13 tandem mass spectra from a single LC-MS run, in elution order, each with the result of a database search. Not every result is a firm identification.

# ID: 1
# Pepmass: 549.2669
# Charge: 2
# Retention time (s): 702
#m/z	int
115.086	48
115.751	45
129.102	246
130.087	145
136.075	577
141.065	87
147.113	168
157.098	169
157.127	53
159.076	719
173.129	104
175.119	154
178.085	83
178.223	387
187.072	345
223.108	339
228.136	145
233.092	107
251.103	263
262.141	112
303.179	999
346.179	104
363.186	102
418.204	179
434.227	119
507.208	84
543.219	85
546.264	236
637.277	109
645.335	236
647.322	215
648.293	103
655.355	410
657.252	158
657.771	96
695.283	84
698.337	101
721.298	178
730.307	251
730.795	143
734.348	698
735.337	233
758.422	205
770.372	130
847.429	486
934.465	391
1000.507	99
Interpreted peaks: 136.08 (immonium Y), 175.12 (y1+), 223.11 (a2+), 233.09 (b2-H2O+), 251.10 (b2+), 303.18 (y2+), 346.18 (b3-H2O+), 418.20 (y3+), 546.26 (y4+), 647.32 (y5+), 734.35 (y6+), 847.43 (y7+), 934.47 (y8+)
Assignment: YSLSTQN[Deamidated]QR, very high
Mass error: +4.0 ppm
Bond coverage: 8 of 8
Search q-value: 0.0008

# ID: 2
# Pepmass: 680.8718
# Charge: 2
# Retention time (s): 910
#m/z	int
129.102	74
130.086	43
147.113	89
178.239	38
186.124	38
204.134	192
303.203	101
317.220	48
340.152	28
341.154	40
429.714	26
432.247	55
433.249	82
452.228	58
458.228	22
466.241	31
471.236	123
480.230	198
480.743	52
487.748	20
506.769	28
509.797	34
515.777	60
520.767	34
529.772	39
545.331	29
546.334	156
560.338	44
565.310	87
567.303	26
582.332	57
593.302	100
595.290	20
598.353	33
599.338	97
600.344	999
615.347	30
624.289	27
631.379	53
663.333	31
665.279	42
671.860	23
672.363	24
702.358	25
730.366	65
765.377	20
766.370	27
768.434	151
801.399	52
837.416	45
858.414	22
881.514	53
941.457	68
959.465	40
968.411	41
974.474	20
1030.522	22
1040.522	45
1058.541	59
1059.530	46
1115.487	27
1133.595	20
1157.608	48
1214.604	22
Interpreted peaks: 129.10 (y1-H2O+), 130.09 (y1-NH3+), 147.11 (y1+), 186.12 (y2-H2O+), 204.13 (y2+), 303.20 (y3+), 429.71 (b9++), 471.24 (b10-H2O++), 480.23 (b10++), 509.80 (y10++), 520.77 (b11-H2O++), 529.77 (b11++), 560.34 (y6+), 565.31 (a6+), 567.30 (y11++), 593.30 (b6+), 631.38 (y7+), 671.86 (prec-H2O++), 672.36 (prec-NH3++), 730.37 (b7+), 768.43 (y8+), 801.40 (b8+), 858.41 (b9+), 881.51 (y9+), 941.46 (b10-H2O+), 959.47 (b10+), 1040.52 (b11-H2O+), 1058.54 (b11+), 1133.60 (y11+), 1157.61 (b12+), 1214.60 (b13+)
Assignment: AGVDHIHAGTVVGK, very high
Mass error: +2.3 ppm
Bond coverage: 11 of 13
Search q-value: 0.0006
Termini: one end was not made by the enzyme

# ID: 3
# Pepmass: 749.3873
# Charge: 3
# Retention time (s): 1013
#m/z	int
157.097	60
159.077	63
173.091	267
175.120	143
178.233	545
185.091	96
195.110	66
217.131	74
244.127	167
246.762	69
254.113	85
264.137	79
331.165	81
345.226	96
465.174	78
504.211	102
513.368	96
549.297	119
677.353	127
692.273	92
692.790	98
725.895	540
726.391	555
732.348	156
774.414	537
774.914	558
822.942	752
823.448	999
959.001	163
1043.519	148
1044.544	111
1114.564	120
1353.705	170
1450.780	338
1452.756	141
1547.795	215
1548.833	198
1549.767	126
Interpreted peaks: 157.10 (internal SP-CO), 159.08 (internal AS), 173.09 (b2+), 175.12 (y1+), 185.09 (internal SP), 244.13 (b3+), 331.17 (b4+), 677.35 (y13++), 725.90 (y14++), 726.39 (y14++ isotope), 774.41 (y15++), 774.91 (y15++ isotope), 822.94 (y16++), 823.45 (y16++ isotope), 1043.52 (b12-H2O+), 1114.56 (y10+), 1353.71 (y13+), 1450.78 (y14+), 1547.80 (y15+)
Assignment: TAASPSSPPPPAAEANDATPLKR, high
Mass error: +2.8 ppm
Bond coverage: 9 of 22
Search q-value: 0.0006
Termini: one end was not made by the enzyme

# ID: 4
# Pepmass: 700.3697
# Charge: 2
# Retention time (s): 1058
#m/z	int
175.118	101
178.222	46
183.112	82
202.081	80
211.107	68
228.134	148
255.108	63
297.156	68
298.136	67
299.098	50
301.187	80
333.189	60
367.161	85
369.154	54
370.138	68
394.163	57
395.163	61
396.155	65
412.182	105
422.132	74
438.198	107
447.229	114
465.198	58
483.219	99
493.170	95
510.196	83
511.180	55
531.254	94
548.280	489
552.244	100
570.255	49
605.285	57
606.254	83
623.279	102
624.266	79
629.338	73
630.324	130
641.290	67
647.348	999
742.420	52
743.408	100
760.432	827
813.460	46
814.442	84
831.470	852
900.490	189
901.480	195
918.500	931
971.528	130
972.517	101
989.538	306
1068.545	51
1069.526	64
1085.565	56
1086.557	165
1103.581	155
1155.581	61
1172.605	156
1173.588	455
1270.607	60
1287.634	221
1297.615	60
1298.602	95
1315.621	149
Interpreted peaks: 175.12 (y1+), 202.08 (internal NS), 211.11 (b2-NH3+), 228.13 (b2+), 255.11 (internal S[Dehydrated]NA), 297.16 (b3+), 333.19 (y3+), 369.15 (internal NS[Dehydrated]NA), 447.23 (y4+), 531.25 (y5-NH3+), 548.28 (y5+), 552.24 (b6-NH3+), 623.28 (b7-NH3+), 629.34 (y6-H2O+), 630.32 (y6-NH3+), 647.35 (y6+), 742.42 (y7-H2O+), 743.41 (y7-NH3+), 760.43 (y7+), 813.46 (y8-H2O+), 814.44 (y8-NH3+), 831.47 (y8+), 900.49 (y9-H2O+), 901.48 (y9-NH3+), 918.50 (y9+), 971.53 (y10-H2O+), 972.52 (y10-NH3+), 989.54 (y10+), 1085.57 (y11-H2O+), 1086.56 (y11-NH3+), 1103.58 (y11+), 1155.58 (y12-NH3+), 1172.61 (y12+)
Assignment: INS[Dehydrated]NASAIVTNSAR, high; else INSNAS[Dehydrated]AIVTNSAR, very low
Mass error: +2.4 ppm
Bond coverage: 11 of 13
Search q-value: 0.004

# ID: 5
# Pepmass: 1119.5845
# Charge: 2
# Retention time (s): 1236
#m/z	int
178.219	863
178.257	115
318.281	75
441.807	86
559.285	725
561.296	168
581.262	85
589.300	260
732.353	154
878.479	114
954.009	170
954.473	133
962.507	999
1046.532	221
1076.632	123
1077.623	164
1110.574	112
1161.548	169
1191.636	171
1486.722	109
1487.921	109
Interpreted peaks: 732.35 (y7+), 962.51 (y18++), 1046.53 (y10+), 1110.57 (prec-NH3++), 1161.55 (y11+), 1191.64 (b11+), 1486.72 (y14+)
Assignment: VVDPLARPIDDKGEPASNSTR at M+1, high
Bond coverage: 5 of 20
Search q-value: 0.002

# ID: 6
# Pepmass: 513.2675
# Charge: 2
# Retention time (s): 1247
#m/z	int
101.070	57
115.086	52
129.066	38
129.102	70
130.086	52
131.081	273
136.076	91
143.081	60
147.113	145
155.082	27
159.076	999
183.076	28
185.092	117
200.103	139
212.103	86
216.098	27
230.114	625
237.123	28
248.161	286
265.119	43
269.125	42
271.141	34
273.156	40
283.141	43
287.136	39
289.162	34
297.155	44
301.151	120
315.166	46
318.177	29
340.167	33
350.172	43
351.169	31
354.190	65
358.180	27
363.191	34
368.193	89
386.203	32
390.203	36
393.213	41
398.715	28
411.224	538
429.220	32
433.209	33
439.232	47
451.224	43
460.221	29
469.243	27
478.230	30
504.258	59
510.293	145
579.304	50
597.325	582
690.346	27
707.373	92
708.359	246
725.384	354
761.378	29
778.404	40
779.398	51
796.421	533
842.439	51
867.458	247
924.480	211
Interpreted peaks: 101.07 (immonium Q), 115.09 (internal AA-CO), 129.07 (internal GA), 129.10 (y1-H2O+), 130.09 (y1-NH3+), 131.08 (a2+), 136.08 (immonium Y), 143.08 (internal AA), 147.11 (y1+), 159.08 (b2+), 200.10 (internal AQ), 212.10 (b3-H2O+), 216.10 (internal QS), 230.11 (b3+), 237.12 (internal YT-CO), 248.16 (y2+), 265.12 (internal YT), 269.13 (internal AQS-H2O), 271.14 (internal AAQ), 273.16 (a4+), 283.14 (b4-H2O+), 287.14 (internal AQS), 297.16 (internal QSV-H2O), 301.15 (b4+), 315.17 (internal QSV), 350.17 (internal SVY), 354.19 (y6-H2O++), 386.20 (internal AQSV), 390.20 (y7-NH3++), 393.21 (y3-H2O+), 398.72 (y7++), 411.22 (y3+), 478.23 (internal QSVY), 504.26 (prec-H2O++), 510.29 (y4+), 597.33 (y5+), 707.37 (y6-H2O+), 708.36 (y6-NH3+), 725.38 (y6+), 778.40 (y7-H2O+), 779.40 (y7-NH3+), 796.42 (y7+), 867.46 (y8+), 924.48 (y9+)
Assignment: TGAAQSVYTK, very high
Mass error: +1.5 ppm
Bond coverage: 9 of 9
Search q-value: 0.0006
Termini: one end was not made by the enzyme

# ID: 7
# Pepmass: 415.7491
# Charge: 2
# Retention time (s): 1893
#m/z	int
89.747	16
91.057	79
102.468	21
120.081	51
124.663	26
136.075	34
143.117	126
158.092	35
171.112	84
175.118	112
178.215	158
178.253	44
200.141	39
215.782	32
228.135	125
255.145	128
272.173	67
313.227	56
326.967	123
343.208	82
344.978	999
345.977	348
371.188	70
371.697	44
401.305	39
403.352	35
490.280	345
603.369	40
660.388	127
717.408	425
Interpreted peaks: 120.08 (immonium F), 143.12 (a2+), 158.09 (y1-NH3+), 171.11 (b2+), 175.12 (y1+), 200.14 (a3+), 228.14 (b3+), 255.15 (y2-NH3+), 272.17 (y2+), 343.21 (y3+), 490.28 (y4+), 603.37 (y5+), 660.39 (y6+), 717.41 (y7+)
Assignment: LGGIFAPR, very high
Mass error: +3.2 ppm
Bond coverage: 7 of 7
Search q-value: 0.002

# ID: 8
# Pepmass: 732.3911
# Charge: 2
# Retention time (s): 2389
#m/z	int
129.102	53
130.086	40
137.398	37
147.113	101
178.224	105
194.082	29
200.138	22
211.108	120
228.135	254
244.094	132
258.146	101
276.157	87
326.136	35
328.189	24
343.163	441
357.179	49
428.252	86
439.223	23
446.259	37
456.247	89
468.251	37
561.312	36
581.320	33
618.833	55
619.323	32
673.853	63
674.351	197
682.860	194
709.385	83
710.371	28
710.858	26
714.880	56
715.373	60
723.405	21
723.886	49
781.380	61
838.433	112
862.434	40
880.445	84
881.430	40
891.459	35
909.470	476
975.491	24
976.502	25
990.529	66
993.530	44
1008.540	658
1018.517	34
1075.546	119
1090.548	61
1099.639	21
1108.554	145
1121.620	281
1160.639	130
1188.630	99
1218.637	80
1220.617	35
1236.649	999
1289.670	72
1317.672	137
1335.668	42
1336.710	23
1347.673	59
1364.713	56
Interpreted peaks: none made
Assignment: unidentified

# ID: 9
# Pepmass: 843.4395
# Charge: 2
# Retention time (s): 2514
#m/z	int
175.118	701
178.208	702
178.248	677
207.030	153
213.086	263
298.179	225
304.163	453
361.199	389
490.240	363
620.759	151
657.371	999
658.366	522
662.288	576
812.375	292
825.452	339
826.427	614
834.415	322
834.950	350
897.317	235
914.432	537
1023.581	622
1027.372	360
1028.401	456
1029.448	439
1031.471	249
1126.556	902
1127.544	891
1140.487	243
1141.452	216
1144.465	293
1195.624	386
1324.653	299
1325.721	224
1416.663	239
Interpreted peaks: 175.12 (y1+), 361.20 (y2+), 490.24 (y3+), 662.29 (y5+), 834.42 (prec-NH3++), 1023.58 (b9+), 1195.62 (b11+), 1324.65 (b12+)
Assignment: RLPTEVLVDGDEWR at M+1, high
Bond coverage: 4 of 13
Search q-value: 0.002

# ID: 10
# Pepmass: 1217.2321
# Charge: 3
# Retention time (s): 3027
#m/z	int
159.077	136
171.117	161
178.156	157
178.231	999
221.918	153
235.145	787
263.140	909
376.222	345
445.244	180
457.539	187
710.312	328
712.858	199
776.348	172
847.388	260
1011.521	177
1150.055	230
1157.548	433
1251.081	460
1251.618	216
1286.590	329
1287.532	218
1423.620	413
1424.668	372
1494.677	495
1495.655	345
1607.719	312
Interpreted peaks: 159.08 (internal AS), 235.15 (a2+), 263.14 (b2+), 376.22 (b3+), 710.31 (y6+), 847.39 (y7+), 1423.62 (y11+), 1494.68 (y12+), 1495.66 (b14-H2O+), 1607.72 (y13+)
Assignment: YVLASPETATDSDYNGISGVIAHEYFHNYSGNR at M+2, low; else YVLASPETATDSDYN[Deamidated]GISGVIAHEYFHNYSGNR at M+1, very low

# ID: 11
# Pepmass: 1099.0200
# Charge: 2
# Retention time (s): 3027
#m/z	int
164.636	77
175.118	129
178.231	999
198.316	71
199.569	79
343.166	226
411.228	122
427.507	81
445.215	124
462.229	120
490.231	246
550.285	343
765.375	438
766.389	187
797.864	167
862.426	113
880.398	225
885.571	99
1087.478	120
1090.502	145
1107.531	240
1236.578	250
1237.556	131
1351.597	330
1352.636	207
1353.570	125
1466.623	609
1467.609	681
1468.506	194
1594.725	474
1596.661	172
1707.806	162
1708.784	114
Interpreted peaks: 175.12 (y1+), 343.17 (b4+), 490.23 (b5+), 550.29 (y4+), 765.38 (y6+), 797.86 (y13++), 880.40 (y7+), 1090.50 (b10+), 1107.53 (y9+), 1236.58 (y10+), 1351.60 (y11+), 1466.62 (y12+), 1594.73 (y13+), 1707.81 (y14+)
Assignment: GGLDFLKDDENIN[Deamidated]SQPFMR, very high
Mass error: +4.4 ppm
Bond coverage: 11 of 18
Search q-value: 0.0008

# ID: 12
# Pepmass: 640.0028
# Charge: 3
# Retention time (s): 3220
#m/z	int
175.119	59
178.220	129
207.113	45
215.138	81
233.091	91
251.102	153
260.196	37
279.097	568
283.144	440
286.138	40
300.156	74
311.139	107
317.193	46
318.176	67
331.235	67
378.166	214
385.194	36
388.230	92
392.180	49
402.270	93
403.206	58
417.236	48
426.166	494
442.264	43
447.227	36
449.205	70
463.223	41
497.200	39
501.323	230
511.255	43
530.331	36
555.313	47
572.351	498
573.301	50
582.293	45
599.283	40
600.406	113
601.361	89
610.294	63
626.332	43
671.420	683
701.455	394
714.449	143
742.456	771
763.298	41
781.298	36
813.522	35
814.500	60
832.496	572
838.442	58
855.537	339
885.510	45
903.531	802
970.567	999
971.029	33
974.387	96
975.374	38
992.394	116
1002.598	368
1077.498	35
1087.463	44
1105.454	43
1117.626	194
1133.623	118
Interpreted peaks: 215.14 (a2+), 318.18 (y3+), 530.33 (y5+), 601.36 (y6+), 714.45 (y7+), 763.30 (b7-H2O+), 781.30 (b7+), 813.52 (y8+), 838.44 (y16++), 974.39 (b9-H2O+), 975.37 (b9-NH3+), 992.39 (b9+), 1087.46 (b10-H2O+)
Assignment: ELTDNADPNIVIALVGNK + a sodium ion in place of a proton (+21.982 Da) (site open), low

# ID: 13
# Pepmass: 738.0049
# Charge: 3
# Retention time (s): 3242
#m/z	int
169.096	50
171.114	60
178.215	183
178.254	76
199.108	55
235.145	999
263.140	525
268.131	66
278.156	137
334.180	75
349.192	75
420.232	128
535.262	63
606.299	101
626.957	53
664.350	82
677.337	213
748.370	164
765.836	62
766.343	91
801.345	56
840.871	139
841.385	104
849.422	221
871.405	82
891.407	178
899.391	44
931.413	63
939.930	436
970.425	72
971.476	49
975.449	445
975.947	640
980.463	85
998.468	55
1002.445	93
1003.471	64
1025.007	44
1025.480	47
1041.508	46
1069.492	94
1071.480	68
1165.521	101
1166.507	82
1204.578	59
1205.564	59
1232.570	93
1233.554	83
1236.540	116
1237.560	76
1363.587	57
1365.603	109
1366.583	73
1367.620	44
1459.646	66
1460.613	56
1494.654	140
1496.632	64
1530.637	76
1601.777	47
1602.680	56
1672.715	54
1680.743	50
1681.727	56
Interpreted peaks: 171.11 (internal VA), 199.11 (internal PT), 235.15 (a2+), 263.14 (b2+), 268.13 (y5++), 278.16 (y2+), 334.18 (b3+), 349.19 (y3+), 420.23 (y4+), 535.26 (y5+), 606.30 (y6+), 626.96 (y18+++), 677.34 (y7+), 748.37 (y8+), 840.87 (y16++), 849.42 (y9+), 891.41 (y17++), 931.41 (y18-NH3++), 939.93 (y18++), 975.45 (y19++), 975.95 (y19++ isotope), 980.46 (y10+), 998.47 (b9+), 1069.49 (b10+), 1232.57 (b11+), 1363.59 (b12+), 1365.60 (y13+), 1494.65 (y14+), 1680.74 (y16+)
Assignment: YVAPTSVEEAYMTAAADAAMK, carrying a sodium ion in place of a proton (+21.982 Da) at an undetermined site, high

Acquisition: The origin of the sample is Pyropia haitanensis. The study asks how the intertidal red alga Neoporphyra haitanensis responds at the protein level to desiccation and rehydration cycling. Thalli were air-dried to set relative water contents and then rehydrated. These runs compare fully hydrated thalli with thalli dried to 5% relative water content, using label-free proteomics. Sample conditions: material: thalli; treatment: desiccation to 5% relative water content. enzyme=trypsin. Precursors were fragmented using HCD; instrument: Orbitrap Fusion Lumos.